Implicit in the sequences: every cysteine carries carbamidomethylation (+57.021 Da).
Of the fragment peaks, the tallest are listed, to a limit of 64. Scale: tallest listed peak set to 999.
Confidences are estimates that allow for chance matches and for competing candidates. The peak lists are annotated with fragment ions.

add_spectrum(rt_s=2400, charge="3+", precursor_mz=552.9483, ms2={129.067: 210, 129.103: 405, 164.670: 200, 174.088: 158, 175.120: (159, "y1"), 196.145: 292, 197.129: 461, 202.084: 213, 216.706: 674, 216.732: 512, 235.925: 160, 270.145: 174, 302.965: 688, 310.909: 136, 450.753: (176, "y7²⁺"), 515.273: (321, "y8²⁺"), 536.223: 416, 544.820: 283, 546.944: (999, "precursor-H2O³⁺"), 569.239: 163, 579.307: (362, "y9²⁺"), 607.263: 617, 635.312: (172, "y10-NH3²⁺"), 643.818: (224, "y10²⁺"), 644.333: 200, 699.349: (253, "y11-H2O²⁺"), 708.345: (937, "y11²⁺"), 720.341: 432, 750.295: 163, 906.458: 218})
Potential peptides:
1) QLEEQEEALRQQR (prob. 99%)
Error: +0.2 ppm
Intensity explained: 35%
From protein: Death-inducer obliterator 1 (DIDO1, Q9BTC0)
Taxon: Homo sapiens
Observed mass: 1655.823 Da

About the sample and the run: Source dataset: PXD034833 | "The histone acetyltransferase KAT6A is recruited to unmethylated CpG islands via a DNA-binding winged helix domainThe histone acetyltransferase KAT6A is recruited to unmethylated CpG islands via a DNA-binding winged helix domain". Origin (species): Homo sapiens. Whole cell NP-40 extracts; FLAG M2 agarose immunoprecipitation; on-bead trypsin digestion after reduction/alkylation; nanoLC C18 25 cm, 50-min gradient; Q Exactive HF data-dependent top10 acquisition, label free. Sample conditions: strain: HEK293; material: cells; extract: FLAG immunoprecipitation. The proteins had been digested by trypsin. Fragmentation by HCD; spectra measured on Q Exactive HF.